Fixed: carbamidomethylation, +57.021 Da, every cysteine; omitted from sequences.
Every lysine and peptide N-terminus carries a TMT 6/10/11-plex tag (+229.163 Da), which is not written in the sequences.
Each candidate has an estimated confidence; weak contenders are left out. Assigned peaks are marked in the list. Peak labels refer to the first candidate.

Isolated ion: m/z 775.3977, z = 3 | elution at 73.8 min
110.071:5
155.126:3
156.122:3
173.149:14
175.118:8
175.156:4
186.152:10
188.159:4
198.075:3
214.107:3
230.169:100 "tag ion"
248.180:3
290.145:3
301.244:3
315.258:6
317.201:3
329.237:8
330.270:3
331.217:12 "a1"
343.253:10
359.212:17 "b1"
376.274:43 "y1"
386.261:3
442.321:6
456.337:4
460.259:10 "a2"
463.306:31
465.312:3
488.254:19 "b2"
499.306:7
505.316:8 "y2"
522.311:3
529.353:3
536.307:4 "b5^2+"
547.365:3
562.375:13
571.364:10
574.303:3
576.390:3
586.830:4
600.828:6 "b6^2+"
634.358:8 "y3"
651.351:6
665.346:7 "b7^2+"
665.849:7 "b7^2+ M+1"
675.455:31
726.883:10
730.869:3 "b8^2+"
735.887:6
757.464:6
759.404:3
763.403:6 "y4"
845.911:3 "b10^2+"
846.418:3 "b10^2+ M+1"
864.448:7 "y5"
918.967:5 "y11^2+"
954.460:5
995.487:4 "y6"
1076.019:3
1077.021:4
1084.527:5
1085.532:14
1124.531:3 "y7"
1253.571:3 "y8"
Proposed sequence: EEPKEEEMTEEEK
Confidence: 99%
Modifications: only the fixed ones; Chemical formula: C90[13C]12H165N18[15N]3O37S; Theoretical neutral mass: 2323.1710 Da; Explained intensity: 49%; Bond coverage: 10 of 12; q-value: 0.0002; Source protein: Transcription elongation regulator 1 (TCERG1, O14776)

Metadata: The sample originates from Homo sapiens. Experimental condition: strain: KKU-055; material: biliary tract cancer cells; extract: whole proteome. enzyme=trypsin. The data come from Q Exactive.